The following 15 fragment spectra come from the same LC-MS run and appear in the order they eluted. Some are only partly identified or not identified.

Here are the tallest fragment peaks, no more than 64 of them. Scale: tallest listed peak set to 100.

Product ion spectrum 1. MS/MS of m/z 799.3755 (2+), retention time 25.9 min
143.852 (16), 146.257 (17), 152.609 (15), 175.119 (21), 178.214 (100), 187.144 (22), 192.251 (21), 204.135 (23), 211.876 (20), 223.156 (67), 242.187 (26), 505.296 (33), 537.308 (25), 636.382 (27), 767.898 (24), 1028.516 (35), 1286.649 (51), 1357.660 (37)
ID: no peptide assigned
Observed mass: 1596.736 Da

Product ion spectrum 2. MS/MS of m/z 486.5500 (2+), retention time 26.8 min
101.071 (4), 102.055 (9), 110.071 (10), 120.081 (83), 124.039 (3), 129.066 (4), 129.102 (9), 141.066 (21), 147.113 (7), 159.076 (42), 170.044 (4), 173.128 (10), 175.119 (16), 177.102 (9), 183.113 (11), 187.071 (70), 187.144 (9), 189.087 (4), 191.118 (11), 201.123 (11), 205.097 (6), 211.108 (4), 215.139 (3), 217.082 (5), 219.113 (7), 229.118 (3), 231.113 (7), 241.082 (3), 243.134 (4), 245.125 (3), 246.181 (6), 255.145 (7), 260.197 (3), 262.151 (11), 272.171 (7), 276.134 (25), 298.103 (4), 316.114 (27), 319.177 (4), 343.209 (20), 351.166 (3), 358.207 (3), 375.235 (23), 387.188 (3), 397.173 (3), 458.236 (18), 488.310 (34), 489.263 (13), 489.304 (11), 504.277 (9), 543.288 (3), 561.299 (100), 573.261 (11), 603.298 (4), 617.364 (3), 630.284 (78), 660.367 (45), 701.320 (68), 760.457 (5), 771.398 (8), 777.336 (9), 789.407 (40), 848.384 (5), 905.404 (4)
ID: unknown
Observed mass: 971.085 Da

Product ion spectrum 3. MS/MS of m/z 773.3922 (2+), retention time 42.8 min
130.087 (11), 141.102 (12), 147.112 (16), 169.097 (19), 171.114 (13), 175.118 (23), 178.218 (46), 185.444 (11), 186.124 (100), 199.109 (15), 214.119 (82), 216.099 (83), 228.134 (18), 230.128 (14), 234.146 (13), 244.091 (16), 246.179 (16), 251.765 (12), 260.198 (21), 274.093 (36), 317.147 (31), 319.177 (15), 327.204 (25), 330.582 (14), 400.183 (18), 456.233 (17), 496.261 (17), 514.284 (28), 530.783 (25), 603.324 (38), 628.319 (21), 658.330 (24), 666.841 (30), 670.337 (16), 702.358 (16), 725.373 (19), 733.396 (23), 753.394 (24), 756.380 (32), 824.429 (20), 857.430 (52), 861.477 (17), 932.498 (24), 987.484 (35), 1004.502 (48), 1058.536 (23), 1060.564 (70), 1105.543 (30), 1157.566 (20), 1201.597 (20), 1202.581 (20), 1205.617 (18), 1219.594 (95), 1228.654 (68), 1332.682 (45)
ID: NVINTFTQTAHSGR - near certain, 99%
Chemical formula: C65H104N22O22; Theoretical neutral mass: 1544.7696 Da; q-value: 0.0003; From protein: NADPH:adrenodoxin oxidoreductase, mitochondrial (FDXR, P22570); Organism: Homo sapiens; Observed mass: 1544.770 Da
Ions assigned: 175.118 [y1], 186.124 [a2], 214.119 [b2], 319.177 [y3], 327.204 [b3], 456.233 [y4], 628.319 [y6], 658.330 [y12-NH3 2+], 666.841 [y12 2+], 756.380 [y7], 857.430 [y8], 987.484 [y9-NH3], 1004.502 [y9], 1105.543 [y10], 1201.597 [y11-H2O], 1202.581 [y11-NH3], 1219.594 [y11], 1332.682 [y12]

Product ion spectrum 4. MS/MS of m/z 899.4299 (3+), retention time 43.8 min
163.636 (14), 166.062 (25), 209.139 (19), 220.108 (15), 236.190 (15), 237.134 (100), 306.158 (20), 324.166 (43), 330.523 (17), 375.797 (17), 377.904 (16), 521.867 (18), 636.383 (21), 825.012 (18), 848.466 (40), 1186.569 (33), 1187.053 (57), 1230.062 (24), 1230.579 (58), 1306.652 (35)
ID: unassigned
Observed mass: 2695.268 Da

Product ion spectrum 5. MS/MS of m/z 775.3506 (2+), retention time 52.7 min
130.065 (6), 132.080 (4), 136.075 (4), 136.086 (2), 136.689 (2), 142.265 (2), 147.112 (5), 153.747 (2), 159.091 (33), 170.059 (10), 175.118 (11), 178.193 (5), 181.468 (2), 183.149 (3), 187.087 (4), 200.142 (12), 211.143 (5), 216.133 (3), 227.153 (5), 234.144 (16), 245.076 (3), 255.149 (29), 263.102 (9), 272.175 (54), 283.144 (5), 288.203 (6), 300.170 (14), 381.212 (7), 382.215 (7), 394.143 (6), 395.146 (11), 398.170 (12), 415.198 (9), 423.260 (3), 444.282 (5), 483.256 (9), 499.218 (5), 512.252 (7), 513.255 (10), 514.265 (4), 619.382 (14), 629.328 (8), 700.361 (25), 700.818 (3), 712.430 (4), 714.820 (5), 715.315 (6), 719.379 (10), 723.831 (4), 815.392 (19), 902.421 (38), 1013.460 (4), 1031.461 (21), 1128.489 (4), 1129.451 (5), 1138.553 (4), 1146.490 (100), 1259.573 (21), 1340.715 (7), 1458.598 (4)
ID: unknown
Observed mass: 1548.687 Da

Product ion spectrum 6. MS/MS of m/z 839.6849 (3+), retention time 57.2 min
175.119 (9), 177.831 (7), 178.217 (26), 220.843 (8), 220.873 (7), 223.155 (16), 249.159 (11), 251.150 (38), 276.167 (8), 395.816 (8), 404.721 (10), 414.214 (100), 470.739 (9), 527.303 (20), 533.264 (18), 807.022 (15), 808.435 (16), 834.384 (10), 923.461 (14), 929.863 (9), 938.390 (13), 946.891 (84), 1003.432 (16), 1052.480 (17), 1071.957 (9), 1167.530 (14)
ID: no reliable match
Observed mass: 2516.033 Da

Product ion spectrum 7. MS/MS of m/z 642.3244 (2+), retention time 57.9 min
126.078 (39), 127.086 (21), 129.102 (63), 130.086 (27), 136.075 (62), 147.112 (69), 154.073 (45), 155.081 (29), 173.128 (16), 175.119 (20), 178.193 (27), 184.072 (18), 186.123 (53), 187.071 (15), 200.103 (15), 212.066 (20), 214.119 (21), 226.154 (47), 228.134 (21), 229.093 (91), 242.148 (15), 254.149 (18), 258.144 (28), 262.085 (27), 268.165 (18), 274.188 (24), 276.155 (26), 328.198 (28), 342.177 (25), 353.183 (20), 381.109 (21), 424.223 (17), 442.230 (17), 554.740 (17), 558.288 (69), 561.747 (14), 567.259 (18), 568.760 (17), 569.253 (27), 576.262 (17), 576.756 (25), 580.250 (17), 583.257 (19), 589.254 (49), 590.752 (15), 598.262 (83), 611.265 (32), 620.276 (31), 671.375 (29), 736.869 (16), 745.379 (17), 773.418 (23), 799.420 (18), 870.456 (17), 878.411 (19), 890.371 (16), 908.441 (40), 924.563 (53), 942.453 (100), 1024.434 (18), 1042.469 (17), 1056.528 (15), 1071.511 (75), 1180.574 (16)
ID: unassigned
Observed mass: 1282.634 Da

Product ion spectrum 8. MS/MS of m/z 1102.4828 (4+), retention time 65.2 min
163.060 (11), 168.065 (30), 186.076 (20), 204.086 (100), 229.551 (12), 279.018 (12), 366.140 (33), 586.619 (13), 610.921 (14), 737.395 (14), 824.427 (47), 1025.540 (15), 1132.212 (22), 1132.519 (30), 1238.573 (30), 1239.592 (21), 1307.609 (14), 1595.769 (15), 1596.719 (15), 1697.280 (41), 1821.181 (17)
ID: no confident match
Observed mass: 4405.902 Da

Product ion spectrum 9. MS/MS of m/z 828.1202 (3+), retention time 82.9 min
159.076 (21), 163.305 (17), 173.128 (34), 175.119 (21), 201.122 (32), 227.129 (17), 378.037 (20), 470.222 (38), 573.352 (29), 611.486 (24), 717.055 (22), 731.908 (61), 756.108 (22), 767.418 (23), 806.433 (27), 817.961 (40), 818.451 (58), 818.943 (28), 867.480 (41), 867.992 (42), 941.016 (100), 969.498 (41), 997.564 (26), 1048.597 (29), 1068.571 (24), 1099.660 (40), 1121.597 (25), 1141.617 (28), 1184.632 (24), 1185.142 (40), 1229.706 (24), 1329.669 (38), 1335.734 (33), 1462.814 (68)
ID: not identified
Observed mass: 2481.339 Da

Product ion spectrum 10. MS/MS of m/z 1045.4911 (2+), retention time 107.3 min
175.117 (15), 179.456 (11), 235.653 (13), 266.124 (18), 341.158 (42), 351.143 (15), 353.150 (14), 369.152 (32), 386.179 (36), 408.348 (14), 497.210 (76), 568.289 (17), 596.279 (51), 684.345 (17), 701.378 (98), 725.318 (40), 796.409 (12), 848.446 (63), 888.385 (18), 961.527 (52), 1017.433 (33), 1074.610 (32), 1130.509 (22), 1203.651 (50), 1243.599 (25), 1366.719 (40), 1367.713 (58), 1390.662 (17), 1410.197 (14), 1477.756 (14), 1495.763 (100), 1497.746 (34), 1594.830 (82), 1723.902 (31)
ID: no confident match
Observed mass: 2088.968 Da
Several fragments fit a peptide of similar m/z: GSSHQVEYEILFPGC(+57.02)VLR, 2+, precursor 1046.02. Ions: 175.117 [y1], 369.152 [b4], 497.210 [b5], 596.279 [b6], 701.378 [y6], 725.318 [b7], 848.446 [y7], 888.385 [b8], 961.527 [y8], 1017.433 [b9], 1074.610 [y9], 1130.509 [b10], 1203.651 [y10], 1243.599 [b11], 1366.719 [y11], 1390.662 [b12], 1495.763 [y12], 1594.830 [y13]

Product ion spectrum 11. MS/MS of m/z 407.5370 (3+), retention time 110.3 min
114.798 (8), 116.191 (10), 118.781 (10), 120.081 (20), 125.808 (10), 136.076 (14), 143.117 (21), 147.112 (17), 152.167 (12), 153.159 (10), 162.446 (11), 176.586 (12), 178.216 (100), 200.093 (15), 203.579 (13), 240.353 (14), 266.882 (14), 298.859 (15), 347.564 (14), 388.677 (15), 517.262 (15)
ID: unassigned
Observed mass: 1219.589 Da

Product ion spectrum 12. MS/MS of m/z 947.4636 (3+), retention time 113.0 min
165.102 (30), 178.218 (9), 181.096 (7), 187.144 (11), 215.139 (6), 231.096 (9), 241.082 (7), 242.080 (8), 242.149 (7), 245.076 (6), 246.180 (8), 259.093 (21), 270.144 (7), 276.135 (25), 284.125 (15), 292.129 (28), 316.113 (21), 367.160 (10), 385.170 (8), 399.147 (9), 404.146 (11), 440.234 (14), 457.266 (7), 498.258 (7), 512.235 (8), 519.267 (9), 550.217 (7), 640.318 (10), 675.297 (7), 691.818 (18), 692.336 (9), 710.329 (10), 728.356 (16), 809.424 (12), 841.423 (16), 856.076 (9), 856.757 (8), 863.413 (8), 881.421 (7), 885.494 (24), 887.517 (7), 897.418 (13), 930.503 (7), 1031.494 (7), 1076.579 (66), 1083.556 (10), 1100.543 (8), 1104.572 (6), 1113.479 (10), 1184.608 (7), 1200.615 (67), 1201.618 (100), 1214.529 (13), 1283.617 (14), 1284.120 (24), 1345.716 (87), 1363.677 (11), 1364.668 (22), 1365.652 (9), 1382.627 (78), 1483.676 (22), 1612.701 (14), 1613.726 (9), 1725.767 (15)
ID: unidentified
Observed mass: 2839.369 Da

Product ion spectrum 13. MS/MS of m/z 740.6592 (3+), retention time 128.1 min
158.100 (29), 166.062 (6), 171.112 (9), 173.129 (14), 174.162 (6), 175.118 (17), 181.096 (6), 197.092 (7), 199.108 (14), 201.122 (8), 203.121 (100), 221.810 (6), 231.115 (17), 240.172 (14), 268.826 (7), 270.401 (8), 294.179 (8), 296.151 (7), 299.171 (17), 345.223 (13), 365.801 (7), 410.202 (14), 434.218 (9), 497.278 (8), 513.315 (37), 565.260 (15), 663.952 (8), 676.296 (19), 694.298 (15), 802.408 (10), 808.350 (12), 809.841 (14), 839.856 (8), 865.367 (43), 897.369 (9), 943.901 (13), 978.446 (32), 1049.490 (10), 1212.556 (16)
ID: unidentified
Observed mass: 2218.956 Da

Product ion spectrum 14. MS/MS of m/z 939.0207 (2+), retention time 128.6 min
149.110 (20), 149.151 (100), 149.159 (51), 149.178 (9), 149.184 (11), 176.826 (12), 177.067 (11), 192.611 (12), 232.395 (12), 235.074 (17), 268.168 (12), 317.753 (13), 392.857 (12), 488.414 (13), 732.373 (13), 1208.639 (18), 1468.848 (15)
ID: unknown
Observed mass: 1876.027 Da

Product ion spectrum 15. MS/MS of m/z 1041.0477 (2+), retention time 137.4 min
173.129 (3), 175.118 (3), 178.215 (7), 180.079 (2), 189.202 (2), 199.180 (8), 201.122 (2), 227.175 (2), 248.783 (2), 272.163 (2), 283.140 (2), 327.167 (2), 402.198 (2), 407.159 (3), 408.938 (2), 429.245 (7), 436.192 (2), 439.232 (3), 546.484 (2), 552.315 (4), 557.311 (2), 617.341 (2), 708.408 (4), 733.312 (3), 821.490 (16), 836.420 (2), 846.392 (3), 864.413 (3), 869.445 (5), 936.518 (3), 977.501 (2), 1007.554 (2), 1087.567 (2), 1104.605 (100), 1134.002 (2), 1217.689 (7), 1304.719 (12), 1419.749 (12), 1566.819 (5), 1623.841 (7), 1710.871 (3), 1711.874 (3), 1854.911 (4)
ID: no reliable match
Observed mass: 2080.081 Da

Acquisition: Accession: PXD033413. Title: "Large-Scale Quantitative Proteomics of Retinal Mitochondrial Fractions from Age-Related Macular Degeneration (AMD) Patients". The sample was sourced from Homo sapiens. Sample conditions: material: retinal pigment epithelium, organelle-enriched fraction; clinical group: early AMD (Minnesota Grading System stage 2). Cleaved with trypsin. Spectra were acquired on Orbitrap Fusion Lumos.